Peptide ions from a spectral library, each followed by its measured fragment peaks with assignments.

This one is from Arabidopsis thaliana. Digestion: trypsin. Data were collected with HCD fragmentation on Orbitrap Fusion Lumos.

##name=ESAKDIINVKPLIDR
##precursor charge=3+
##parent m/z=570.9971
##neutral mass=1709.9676
m/z, RelativeIntensity, Ion
110.071, 36, 
120.080, 52, 
129.102, 710, 
136.075, 77, 
143.117, 52, 
147.112, 57, 
157.133, 131, 
171.112, 33, 
175.118, 189, y(1)
183.148, 31, int(PL-28)
185.127, 56, 
199.070, 48, b(2)-18
199.106, 28, 
200.138, 31, int(AK)
201.122, 86, int(DI-28)
211.143, 33, int(PL)
228.133, 33, int(IN)
228.169, 29, int(VK)
229.118, 54, int(DI)
260.196, 27, 
307.187, 92, y(5)^2
341.218, 37, int(IIN)
347.165, 33, 
371.237, 28, y(6)^2
403.226, 38, y(3)
410.202, 27, 
446.259, 52, 
513.228, 61, b(5)-18
516.314, 55, y(4)
528.310, 29, 
563.349, 39, 
564.993, 104, precursor-18^3
565.328, 140, precursor-17^3
574.337, 42, 
613.365, 999, y(5)
626.315, 104, b(6)-18
627.814, 30, 
644.322, 48, b(6)
648.388, 66, y(11)^2
712.424, 43, y(12)^2
735.890, 33, 
736.886, 36, 
739.396, 59, b(7)-18
741.459, 139, y(6)
742.450, 56, 
747.955, 37, y(13)^2
757.404, 52, b(7)
763.399, 31, 
764.404, 41, 
785.519, 31, 
792.444, 36, 
840.532, 36, y(7)
853.449, 45, b(8)-18
861.447, 27, 
871.448, 45, b(8)
883.519, 30, 
886.561, 74, 
944.508, 28, 
952.493, 47, b(9)-18
954.562, 66, y(8)
955.583, 28, 
970.513, 29, b(9)
1014.611, 44, 
1117.560, 34, 
Probability: 99%

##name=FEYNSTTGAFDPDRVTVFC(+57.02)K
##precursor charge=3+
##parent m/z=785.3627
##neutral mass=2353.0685
m/z, RelativeIntensity, Ion
120.081, 763, immonium F
129.102, 139, y(1)-18
130.086, 82, y(1)-17
136.075, 372, immonium Y
147.112, 114, y(1)
173.092, 232, 
186.090, 102, 
202.081, 130, 
209.091, 193, 
213.159, 113, 
228.134, 246, 
249.123, 671, a(2)
255.108, 121, 
273.119, 413, 
277.118, 454, b(2)
278.116, 153, 
283.140, 358, 
284.123, 251, 
299.171, 104, 
301.150, 207, 
307.143, 299, y(2)
327.166, 122, 
341.218, 172, 
347.137, 138, 
358.208, 316, 
368.192, 284, y(6)-18^2
372.187, 101, 
384.150, 190, 
386.203, 999, 
388.164, 81, 
440.251, 205, 
454.210, 209, y(3)
457.276, 319, 
467.260, 253, 
485.271, 738, 
497.235, 262, 
502.298, 91, 
514.261, 164, 
527.290, 131, 
547.305, 303, 
553.275, 81, y(4)
561.290, 201, y(9)^2
567.313, 266, 
568.309, 89, 
585.333, 174, 
595.319, 251, 
596.310, 171, 
613.329, 496, 
623.348, 90, 
687.347, 83, 
722.418, 110, 
728.370, 161, 
756.365, 131, y(13)^2
806.888, 145, y(14)^2
857.912, 92, 
891.921, 111, y(16)-18^2
900.928, 97, y(16)^2
957.945, 84, y(17)^2
996.546, 116, 
1093.597, 401, 
1121.570, 396, y(9)
1236.592, 99, y(10)
1383.661, 83, y(11)
1511.748, 105, 
Probability: 99%

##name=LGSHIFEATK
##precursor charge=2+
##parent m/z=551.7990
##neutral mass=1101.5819
m/z, RelativeIntensity, Ion
110.071, 86, immonium H
115.086, 63, 
116.070, 192, 
120.080, 111, immonium F
124.112, 90, 
129.102, 306, y(1)-18
130.086, 119, y(1)-17
136.075, 434, 
147.112, 186, y(1)
166.061, 75, 
169.133, 999, 
175.118, 368, 
188.074, 101, 
197.128, 72, 
198.088, 62, 
217.137, 465, 
219.133, 96, 
230.150, 56, a(3)
233.095, 206, 
241.085, 85, 
245.132, 86, 
246.181, 91, 
247.108, 273, 
251.150, 78, 
261.090, 126, 
265.118, 262, 
275.102, 62, 
303.215, 90, 
304.161, 100, 
306.145, 110, 
319.199, 61, y(3)
367.210, 68, a(4)
395.204, 113, b(4)
402.280, 63, 
423.231, 129, y(7)^2
463.131, 78, 
466.747, 61, y(8)^2
495.259, 142, y(9)^2
495.750, 118, 
516.328, 114, 
528.264, 56, 
571.281, 71, 
576.962, 64, 
595.312, 128, y(5)
600.337, 59, 
624.336, 59, 
632.340, 69, 
632.840, 133, 
645.372, 233, 
708.395, 118, y(6)
709.858, 64, 
717.878, 74, 
718.372, 85, 
718.879, 150, 
726.890, 143, 
727.390, 220, 
745.313, 63, 
808.418, 130, 
809.428, 160, 
853.433, 73, 
855.436, 61, b(8)
968.487, 110, 
969.486, 149, 
986.507, 107, 
Probability: 99%